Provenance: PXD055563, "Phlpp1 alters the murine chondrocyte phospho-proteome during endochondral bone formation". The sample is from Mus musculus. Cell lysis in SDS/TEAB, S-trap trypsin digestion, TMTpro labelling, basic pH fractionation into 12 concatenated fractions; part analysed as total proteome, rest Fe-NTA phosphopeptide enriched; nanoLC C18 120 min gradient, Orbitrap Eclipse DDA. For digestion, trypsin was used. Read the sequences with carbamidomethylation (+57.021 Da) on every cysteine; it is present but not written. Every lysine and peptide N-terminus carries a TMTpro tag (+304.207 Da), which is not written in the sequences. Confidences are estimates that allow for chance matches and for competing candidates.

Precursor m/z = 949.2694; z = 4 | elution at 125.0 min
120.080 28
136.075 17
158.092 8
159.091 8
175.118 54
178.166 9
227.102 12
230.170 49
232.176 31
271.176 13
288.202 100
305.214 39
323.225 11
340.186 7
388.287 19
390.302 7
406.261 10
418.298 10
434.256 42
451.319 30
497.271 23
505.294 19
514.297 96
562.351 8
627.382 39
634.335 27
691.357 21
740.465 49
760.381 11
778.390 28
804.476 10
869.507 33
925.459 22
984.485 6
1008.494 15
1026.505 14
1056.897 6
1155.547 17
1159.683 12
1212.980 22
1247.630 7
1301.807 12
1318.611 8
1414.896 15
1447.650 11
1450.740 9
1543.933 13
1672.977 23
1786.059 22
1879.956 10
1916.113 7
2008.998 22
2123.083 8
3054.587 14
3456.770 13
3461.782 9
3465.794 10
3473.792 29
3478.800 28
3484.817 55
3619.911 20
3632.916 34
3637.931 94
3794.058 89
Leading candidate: EAEGSFTEYEKEIEELKELLPEIR (0.99)
Molecular formula: C152[13C]21H276N32[15N]6O55; Precursor error: -0.3 ppm; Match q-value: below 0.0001; From protein: Nuclear autoantigenic sperm protein (Nasp, Q99MD9); Order taken from the database: P21-E22
Labelled peaks:
120.080 28 Imm-F
136.075 17 Imm-Y
158.092 8 y1-NH3
159.091 8 ?
175.118 54 y1
178.166 9 ?
227.102 12 internal PE
230.170 49 ?
232.176 31 ?
271.176 13 y2-NH3
288.202 100 y2
305.214 39 whole tag
323.225 11 ?
340.186 7 internal LPE
388.287 19 ?
390.302 7 ?
406.261 10 a1
418.298 10 ?
434.256 42 b1
451.319 30 ?
497.271 23 y4-NH3
505.294 19 b2
514.297 96 y4
562.351 8 internal EK
627.382 39 y5
634.335 27 b3
691.357 21 b4
740.465 49 y6
760.381 11 b5-H2O
778.390 28 b5
804.476 10 internal EKEI
869.507 33 y7
925.459 22 b6
984.485 6 ?
1008.494 15 b7-H2O
1026.505 14 b7
1056.897 6 ?
1155.547 17 b8
1159.683 12 ?
1212.980 22 ?
1247.630 7 ?
1301.807 12 y8
1318.611 8 b9
1414.896 15 y9
1447.650 11 b10
1450.740 9 ?
1543.933 13 y10
1672.977 23 y11
1786.059 22 y12
1879.956 10 b11
1916.113 7 ?
2008.998 22 b12
2123.083 8 ?
3054.587 14 b18
3456.770 13 ?
3461.782 9 ?
3465.794 10 ?
3473.792 29 ?
3478.800 28 ?
3484.817 55 ?
3619.911 20 b23
3632.916 34 ?
3637.931 94 ?
3794.058 89 parent